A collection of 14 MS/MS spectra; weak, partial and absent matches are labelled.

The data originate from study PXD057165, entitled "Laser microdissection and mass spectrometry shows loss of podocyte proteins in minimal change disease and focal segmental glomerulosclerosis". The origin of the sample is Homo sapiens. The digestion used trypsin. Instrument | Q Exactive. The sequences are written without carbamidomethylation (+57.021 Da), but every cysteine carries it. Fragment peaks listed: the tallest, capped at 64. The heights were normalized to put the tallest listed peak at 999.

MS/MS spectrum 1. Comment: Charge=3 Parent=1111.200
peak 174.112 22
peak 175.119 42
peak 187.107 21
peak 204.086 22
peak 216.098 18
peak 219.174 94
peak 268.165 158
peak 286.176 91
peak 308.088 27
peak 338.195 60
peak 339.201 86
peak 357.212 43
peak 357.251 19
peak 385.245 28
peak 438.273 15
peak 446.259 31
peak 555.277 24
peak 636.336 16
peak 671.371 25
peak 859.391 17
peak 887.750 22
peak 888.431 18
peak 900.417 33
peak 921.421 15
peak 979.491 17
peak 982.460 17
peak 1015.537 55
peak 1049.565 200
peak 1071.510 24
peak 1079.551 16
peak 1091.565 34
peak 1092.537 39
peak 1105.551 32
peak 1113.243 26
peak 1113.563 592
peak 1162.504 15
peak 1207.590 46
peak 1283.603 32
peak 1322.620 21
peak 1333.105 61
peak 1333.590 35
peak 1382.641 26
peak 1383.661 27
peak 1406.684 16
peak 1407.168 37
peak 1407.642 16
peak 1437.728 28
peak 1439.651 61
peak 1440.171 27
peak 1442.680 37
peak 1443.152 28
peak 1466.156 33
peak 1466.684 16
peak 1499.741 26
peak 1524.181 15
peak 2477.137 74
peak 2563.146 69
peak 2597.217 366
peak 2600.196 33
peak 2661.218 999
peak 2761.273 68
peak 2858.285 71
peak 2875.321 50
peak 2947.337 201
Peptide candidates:
  VSVVANTPSGPVEAFDFDEYQPEM(ox)LEK(me)FR | 0.25
  VSVVANTPSGPVEAFDFDEYQPEM(ox)LE(me)KFR | 0.05
  VSVVANTPSGPVEAFDFDEYQPE(me)M(ox)LEKFR | 0.05
Peak identities (first sequence):
175.119	y1 +R
1079.551	y8
2477.137	y20
2661.218	y22 +PS
2947.337	y25 +ANT
187.107	b2 +VS
286.176	b3 +V
385.245	b4 +V
671.371	b7 +ANT
2597.217	y22-CH4SO
2858.285	y24-H2O
268.165	b3-H2O
438.273	b5-H2O
1091.565	b12-NH3
1437.728	b15-H2O
357.251	a4
216.098	int NT
357.212	int SVVA

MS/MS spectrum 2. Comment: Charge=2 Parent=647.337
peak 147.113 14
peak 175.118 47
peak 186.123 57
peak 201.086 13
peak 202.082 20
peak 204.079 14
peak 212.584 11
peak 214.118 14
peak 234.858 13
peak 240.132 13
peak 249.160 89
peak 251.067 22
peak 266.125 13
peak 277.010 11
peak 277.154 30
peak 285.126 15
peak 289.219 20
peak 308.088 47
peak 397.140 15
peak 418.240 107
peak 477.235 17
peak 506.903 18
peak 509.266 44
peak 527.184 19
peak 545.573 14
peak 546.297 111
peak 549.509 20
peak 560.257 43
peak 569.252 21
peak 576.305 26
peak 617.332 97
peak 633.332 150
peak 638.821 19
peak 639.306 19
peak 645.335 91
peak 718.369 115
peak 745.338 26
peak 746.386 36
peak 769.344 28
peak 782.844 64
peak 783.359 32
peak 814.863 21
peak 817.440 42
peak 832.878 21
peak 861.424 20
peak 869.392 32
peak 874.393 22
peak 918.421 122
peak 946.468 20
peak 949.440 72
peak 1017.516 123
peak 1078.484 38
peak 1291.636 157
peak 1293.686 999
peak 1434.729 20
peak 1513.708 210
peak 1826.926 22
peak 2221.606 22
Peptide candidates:
  YLAEVAAGDDK(me)K | 0.85
Modifications: methylation on K11
Matched intensity: 16%
Peak identities:
147.113	y1 +K
289.219	y2 +K(me)
817.440	y8
946.468	y9 +E
1017.516	y10 +A
509.266	y10 2+
277.154	b2 +YL
477.235	b4 +AE
576.305	b5 +V
718.369	b7 +AA
249.160	a2
638.821	precursor-NH3 2+

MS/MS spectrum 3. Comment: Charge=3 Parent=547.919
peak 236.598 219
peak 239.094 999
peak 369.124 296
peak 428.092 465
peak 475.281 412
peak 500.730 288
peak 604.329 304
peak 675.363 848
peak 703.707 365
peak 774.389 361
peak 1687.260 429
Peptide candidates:
  ADDKETCFAEEGK(me)K | 0.25
  ADDKETCFAEE(me)GKK | 0.10
Peak identities (first sequence):
475.281	y4
604.329	y5 +E
675.363	y6 +A

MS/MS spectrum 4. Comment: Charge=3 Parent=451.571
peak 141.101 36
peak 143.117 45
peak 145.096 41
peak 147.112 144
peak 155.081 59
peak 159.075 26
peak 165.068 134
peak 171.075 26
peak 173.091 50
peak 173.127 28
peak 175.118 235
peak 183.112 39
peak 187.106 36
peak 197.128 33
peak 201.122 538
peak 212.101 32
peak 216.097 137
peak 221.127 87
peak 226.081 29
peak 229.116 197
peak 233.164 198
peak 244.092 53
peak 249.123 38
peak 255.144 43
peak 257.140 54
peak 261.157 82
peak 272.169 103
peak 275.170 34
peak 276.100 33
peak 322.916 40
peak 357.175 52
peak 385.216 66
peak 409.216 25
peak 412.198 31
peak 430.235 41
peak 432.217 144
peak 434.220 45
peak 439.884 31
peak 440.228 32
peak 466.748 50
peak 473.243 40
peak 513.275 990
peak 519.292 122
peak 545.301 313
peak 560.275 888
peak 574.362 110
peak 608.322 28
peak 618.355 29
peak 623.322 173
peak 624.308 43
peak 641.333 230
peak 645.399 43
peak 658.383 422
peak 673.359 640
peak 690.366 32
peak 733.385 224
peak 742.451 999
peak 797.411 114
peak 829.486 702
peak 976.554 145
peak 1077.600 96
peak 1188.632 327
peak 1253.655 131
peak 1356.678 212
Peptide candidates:
  M(ox)QTFSPAGSK(me)LR | 0.85
Modifications: oxidation on M1 and methylation on K10
Matched intensity: 28%
Peak identities:
175.118	y1 +R
574.362	y5
645.399	y6 +A
742.451	y7 +P
829.486	y8 +S
976.554	y9 +F
1077.600	y10 +T
276.100	b2 +M(ox)Q
1188.632	y11-NH3
212.101	b2-CH4SO
430.235	precursor-CH4SO 3+
216.097	int AGS

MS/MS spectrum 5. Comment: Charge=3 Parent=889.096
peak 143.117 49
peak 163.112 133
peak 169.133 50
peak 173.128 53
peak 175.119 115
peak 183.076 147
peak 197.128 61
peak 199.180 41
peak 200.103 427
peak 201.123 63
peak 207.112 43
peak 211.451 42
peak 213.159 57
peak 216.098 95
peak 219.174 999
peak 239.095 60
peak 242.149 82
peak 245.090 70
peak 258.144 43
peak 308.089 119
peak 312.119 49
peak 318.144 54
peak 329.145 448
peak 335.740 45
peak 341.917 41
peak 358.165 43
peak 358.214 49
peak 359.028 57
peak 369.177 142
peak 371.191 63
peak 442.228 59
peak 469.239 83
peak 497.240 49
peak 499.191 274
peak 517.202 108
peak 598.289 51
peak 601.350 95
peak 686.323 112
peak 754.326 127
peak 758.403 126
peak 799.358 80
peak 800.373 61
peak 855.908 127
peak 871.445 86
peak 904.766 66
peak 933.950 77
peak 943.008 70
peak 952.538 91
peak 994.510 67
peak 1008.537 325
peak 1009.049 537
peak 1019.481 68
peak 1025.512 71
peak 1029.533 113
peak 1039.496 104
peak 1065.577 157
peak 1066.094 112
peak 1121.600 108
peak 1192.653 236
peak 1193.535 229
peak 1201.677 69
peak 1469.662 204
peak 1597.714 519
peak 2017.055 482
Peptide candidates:
  AQELQQTGVLGAFESSFWHMQEK(me) | 0.15
  AQELQQTGVLGAFESSFWHMQE(me)K | 0.10
Peak identities (first sequence):
686.323	y5
1019.481	y7 +FW
1193.535	y9 +SS
1469.662	y11 +FE
1597.714	y13 +GA
799.358	y13 2+
855.908	y14 2+ +L
933.950	y16 2+ +GV
200.103	b2 +AQ
329.145	b3 +E
442.228	b4 +L
143.117	y1-H2O
1039.496	y18-H2O 2+
183.076	b2-NH3
312.119	b3-NH3
242.149	int LGA
258.144	int TGV
371.191	int QEL

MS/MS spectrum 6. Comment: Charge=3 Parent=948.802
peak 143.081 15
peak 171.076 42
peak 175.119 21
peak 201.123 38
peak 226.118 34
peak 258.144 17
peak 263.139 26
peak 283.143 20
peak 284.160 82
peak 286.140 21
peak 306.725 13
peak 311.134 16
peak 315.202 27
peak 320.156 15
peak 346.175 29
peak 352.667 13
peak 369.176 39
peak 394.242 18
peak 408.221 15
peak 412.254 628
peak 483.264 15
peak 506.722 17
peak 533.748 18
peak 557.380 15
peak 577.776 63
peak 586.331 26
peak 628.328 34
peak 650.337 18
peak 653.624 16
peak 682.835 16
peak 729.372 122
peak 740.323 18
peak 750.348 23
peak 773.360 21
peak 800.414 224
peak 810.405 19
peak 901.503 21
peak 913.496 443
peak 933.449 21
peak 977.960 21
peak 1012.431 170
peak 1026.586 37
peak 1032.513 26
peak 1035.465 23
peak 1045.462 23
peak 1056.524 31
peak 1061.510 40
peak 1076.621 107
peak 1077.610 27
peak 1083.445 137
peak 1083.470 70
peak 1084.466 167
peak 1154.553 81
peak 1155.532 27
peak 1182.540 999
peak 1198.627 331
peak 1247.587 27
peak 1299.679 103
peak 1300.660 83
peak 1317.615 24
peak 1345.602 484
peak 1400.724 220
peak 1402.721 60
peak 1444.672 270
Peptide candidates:
  FYDRSDIDAVYVTTN(deam)GIIATSEPPAK | 0.95
Modifications: deamidation on N15
Matched intensity: 74%
Peak identities:
315.202	y3 +PAK
412.254	y4 +P
628.328	y6 +SE
729.372	y7 +T
800.414	y8 +A
913.496	y9 +I
1026.586	y10 +I
1198.627	y12 +N(deam)G
1299.679	y13 +T
650.337	y13 2+
1400.724	y14 +T
1012.431	b8
506.722	b8 2+
1083.470	b9 +A
1182.540	b10 +V
1345.602	b11 +Y
1444.672	b12 +V
773.360	b13 2+ +T
201.123	y2-NH3
394.242	y4-H2O
283.143	a2
1317.615	a11
263.139	int VY
286.140	int DAV

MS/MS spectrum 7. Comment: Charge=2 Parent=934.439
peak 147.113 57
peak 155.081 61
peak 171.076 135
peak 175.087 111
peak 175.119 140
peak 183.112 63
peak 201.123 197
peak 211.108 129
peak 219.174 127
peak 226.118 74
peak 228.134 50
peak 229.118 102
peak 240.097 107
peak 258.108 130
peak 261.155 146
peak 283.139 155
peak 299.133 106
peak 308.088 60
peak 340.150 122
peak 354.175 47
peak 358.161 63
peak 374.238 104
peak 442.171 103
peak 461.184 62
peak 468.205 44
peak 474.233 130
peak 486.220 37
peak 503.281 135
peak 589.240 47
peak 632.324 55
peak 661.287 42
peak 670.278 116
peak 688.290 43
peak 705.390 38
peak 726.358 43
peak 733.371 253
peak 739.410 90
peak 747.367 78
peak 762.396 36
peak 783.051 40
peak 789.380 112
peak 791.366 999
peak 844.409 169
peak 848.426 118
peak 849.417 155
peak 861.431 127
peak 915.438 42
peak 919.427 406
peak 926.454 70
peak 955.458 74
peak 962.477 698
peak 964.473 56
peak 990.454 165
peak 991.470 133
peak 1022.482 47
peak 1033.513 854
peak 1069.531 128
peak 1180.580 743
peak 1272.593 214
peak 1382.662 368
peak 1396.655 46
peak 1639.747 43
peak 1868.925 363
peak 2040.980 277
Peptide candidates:
  EVEQW(ox)FATQTEELNK | 0.90
Modifications: oxidation on W5
Matched intensity: 48%
Peak identities:
147.113	y1 +K
261.155	y2 +N
374.238	y3 +L
503.281	y4 +E
632.324	y5 +E
733.371	y6 +T
861.431	y7 +Q
962.477	y8 +T
1033.513	y9 +A
1180.580	y10 +F
1382.662	y11 +W(ox)
1639.747	y13 +EQ
229.118	b2 +EV
358.161	b3 +E
486.220	b4 +Q
688.290	b5 +W(ox)
844.409	y7-NH3
211.108	b2-H2O
340.150	b3-H2O
468.205	b4-H2O
670.278	b5-H2O
201.123	a2
228.134	int LN
240.097	int EQ-H2O
258.108	int EQ

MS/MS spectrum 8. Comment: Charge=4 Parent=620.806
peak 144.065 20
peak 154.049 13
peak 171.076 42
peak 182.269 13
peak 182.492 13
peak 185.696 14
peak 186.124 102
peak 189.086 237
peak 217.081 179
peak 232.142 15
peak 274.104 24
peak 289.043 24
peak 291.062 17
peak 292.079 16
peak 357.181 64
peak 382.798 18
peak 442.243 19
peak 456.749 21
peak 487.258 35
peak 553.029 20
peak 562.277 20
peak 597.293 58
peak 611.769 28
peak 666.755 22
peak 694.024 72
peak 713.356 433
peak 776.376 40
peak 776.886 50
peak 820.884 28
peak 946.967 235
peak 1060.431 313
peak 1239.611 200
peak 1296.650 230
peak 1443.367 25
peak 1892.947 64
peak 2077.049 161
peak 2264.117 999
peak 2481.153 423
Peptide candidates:
  SEGEGKPQGEGKPASQ(deam)AKPESQPR | 0.80
Peak identities:
487.258	y4
713.356	y6 +PE
357.181	y6 2+
456.749	y8 2+ +AK
1296.650	y12
1892.947	y18
946.967	y18 2+
2264.117	y22
217.081	b2 +SE
274.104	b3 +G
189.086	a2
186.124	int GK
597.293	int PQGEGK

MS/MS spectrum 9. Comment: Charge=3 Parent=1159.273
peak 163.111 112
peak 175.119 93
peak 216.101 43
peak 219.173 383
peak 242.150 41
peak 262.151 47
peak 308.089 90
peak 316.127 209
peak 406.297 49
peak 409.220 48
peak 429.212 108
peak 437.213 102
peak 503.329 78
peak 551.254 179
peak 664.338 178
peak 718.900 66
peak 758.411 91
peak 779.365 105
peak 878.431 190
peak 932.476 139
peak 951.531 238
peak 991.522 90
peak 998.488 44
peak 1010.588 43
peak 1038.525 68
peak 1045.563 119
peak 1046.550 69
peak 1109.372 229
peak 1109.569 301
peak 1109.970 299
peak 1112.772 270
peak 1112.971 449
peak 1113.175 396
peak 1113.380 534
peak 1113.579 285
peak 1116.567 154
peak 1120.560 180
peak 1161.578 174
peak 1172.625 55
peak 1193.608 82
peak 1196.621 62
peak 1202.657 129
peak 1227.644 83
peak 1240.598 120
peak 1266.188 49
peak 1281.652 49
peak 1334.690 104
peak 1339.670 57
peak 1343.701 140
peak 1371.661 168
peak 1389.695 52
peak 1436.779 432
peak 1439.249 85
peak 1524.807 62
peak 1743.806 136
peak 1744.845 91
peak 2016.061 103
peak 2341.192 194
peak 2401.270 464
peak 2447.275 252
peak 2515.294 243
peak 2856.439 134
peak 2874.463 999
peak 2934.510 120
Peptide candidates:
  WELLQQM(ox)NVGTRPIN(deam)LEPIFQGYIDSLKR | 0.45
  WELLQQM(ox)N(deam)VGTRPINLEPIFQGYIDSLKR | 0.35
Peak identities (first sequence):
175.119	y1 +R
503.329	y4 +SLK
951.531	y8
1436.779	y12
718.900	y12 2+
1266.188	y22 2+
2934.510	y25 +QQM(ox)
316.127	b2 +WE
429.212	b3 +L
1116.567	b19-H2O 2+

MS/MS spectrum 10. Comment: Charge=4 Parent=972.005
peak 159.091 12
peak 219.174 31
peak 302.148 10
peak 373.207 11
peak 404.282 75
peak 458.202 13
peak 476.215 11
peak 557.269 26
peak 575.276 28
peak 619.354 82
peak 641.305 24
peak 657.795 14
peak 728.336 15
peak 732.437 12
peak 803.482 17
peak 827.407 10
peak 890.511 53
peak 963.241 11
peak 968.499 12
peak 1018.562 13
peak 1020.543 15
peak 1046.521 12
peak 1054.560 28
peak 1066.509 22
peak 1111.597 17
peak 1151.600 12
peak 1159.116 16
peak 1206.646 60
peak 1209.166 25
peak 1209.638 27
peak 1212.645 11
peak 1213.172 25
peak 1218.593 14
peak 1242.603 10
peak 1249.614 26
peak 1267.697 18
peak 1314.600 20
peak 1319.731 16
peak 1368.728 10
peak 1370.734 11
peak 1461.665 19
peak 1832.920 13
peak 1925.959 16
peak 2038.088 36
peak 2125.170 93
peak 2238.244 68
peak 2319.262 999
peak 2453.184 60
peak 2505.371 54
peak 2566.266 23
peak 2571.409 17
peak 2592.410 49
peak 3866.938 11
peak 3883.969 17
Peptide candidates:
  EGFGHLSPTGTTEFWLGNEK(me)IHLISTQSAIPYALR | 0.30
  EGFGHLSPTGTTEFWLGNE(me)KIHLISTQSAIPYALR | 0.10
Peak identities (first sequence):
619.354	y5
732.437	y6 +I
803.482	y7 +A
890.511	y8 +S
1018.562	y9 +Q
1206.646	y11 +ST
1319.731	y12 +I
2125.170	y19
2238.244	y20 +L
2571.409	y22 +FW
641.305	b6
728.336	b7 +S
1314.600	b13
657.795	b13 2+
1461.665	b14 +F
2453.184	b22
2566.266	b23 +L
1218.593	b22-NH3 2+
159.091	imm W

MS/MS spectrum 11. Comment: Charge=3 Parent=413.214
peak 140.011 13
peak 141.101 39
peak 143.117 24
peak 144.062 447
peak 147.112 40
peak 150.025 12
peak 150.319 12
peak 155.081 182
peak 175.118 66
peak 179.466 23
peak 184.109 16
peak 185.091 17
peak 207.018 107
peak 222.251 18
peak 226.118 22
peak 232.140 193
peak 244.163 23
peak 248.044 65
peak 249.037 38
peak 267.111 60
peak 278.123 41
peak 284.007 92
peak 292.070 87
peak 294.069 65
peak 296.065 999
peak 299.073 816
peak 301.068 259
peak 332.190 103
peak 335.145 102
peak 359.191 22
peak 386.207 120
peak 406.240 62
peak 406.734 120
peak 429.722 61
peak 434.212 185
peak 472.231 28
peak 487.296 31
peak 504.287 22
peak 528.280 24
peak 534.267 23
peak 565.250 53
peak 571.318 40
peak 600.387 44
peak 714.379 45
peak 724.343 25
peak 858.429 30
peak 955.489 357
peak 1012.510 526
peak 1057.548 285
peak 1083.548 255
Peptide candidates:
  GPAGPSGPAGK(me)DGR | 0.70
  GPAGPSGPAGKD(me)GR | 0.20
Peak identities (first sequence):
175.118	y1 +R
232.140	y2 +G
714.379	y7
386.207	y8 2+ +G
429.722	y9 2+ +S
955.489	y10 +P
1012.510	y11 +G
1083.548	y12 +A
155.081	b2 +GP
226.118	b3 +A
528.280	y5-H2O

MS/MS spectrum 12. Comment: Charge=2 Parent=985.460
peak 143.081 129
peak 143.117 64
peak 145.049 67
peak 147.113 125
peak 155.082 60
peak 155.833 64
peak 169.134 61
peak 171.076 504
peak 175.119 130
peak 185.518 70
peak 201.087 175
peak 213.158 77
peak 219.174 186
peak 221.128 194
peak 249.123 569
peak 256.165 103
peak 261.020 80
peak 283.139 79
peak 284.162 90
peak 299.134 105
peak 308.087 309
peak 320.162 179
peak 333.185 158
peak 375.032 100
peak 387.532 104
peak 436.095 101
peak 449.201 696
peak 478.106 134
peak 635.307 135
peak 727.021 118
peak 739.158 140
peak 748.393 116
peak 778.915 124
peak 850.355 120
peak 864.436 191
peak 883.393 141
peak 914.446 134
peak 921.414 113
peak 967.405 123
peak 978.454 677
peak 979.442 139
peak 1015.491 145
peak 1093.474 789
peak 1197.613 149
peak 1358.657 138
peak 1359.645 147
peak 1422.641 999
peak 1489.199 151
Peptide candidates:
  TFAEVTDLDN(deam)EVNNM(ox)LK | 0.80
  TFAEVTDLDNEVNN(deam)M(ox)LK | 0.05
  TFAEVTDLDNEVN(deam)NM(ox)LK | 0.05
Peak identities (first sequence):
147.113	y1 +K
635.307	y5
978.454	y8 +N(deam)EV
1093.474	y9 +D
1422.641	y12 +TDL
249.123	b2 +TF
320.162	b3 +A
449.201	b4 +E
221.128	a2
201.087	int AE

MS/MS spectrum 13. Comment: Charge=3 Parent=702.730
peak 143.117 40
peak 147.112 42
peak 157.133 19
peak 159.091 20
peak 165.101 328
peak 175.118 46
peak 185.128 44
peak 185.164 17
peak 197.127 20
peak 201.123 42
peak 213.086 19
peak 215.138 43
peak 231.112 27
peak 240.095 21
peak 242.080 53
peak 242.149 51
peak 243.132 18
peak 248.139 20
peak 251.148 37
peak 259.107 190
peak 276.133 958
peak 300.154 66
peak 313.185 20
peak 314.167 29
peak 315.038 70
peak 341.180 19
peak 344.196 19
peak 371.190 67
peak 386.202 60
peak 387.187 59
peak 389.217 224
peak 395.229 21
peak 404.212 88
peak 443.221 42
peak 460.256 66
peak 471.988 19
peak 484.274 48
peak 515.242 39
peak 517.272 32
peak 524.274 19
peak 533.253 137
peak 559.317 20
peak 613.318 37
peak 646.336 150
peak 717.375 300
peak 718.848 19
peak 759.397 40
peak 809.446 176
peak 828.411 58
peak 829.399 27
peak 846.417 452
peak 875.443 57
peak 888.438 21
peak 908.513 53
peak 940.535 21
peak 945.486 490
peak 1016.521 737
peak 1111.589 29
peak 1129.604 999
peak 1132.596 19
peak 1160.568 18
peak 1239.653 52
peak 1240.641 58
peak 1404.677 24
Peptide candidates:
  LRATEKFQLAVEALEQEK isolated at M+3 | 0.90
Modifications: none
Matched intensity: 76%
Peak identities:
147.112	y1 +K
404.212	y3 +QE
533.253	y4 +E
646.336	y5 +L
717.375	y6 +A
846.417	y7 +E
945.486	y8 +V
1016.521	y9 +A
1129.604	y10 +L
386.202	y3-H2O
387.187	y3-NH3
515.242	y4-H2O
828.411	y7-H2O
1111.589	y10-H2O
1239.653	y11-H2O
1240.641	y11-NH3
157.133	int LA-CO
185.128	int LA
215.138	int LE-CO
242.149	int QL
243.132	int LE
248.139	int FQ-CO
276.133	int FQ
300.154	int AVE
313.185	int QLA
314.167	int EAL
371.190	int LEQ
389.217	int FQL
460.256	int FQLA

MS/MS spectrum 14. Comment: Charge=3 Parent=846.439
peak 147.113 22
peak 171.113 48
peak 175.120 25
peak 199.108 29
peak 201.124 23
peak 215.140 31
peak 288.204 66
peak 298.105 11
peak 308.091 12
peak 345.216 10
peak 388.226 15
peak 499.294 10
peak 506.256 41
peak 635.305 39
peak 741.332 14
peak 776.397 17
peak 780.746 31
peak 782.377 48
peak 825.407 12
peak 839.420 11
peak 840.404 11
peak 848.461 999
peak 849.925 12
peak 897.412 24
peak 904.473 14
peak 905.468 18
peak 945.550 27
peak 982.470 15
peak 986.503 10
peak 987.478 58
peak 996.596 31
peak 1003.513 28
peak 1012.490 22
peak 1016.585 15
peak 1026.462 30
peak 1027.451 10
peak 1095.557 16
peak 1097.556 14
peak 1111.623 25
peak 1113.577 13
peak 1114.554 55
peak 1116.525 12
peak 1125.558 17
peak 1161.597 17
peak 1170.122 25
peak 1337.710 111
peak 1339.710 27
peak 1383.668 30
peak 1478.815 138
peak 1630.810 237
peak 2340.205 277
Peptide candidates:
  TPPASLYHGYLPEN(deam)GVLRPEPTK | 0.40
Peak identities:
147.113	y1 +K
345.216	y3 +PT
996.596	y9
1111.623	y10 +N(deam)
1337.710	y12 +PE
904.473	y16 2+
1170.122	y21 2+
199.108	b2 +TP
1161.597	y21-NH3 2+
840.404	b16-H2O 2+
171.113	a2